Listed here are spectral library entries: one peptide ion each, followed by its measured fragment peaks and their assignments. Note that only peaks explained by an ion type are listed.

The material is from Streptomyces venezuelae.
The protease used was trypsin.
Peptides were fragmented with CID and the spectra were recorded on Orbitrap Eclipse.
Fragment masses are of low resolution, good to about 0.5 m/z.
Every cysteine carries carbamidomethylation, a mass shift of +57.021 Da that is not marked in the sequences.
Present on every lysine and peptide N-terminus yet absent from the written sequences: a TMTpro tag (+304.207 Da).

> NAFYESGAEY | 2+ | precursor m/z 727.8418
293.14[60] = y2-H2O;
311.21[58] = y2;
439.22[11] = y4;
490.37[15] = b2;
526.24[80] = y5;
637.40[999] = b3;
638.35[22] = b3+i;
655.29[49] = y6;
718.96[55] = parent-H2O^2;
800.49[124] = b4;
818.38[31] = y7;
929.53[177] = b5;
930.58[11] = b5+i;
1016.62[72] = b6;
1073.66[64] = b7;
1144.69[287] = b8;
1273.69[14] = b9
Probability correct: 99%

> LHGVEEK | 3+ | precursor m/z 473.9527
278.12[133] = b2^2;
306.68[582] = b3^2;
356.29[629] = b4^2;
418.36[106] = b1;
420.74[999] = b5^2;
451.35[447] = y1;
452.31[64] = y1+i;
467.99[555] = parent-H2O^3;
485.35[379] = b6^2;
501.94[70] = y6^2;
555.40[217] = b2;
556.35[39] = b2+i;
562.40[25] = y2-H2O;
580.48[527] = y2;
581.40[43] = y2+i;
612.44[60] = b3;
691.47[48] = y3-H2O;
709.50[549] = y3;
710.46[60] = y3+i;
711.48[62] = b4;
808.59[44] = y4;
865.63[65] = y5
Probability correct: 99%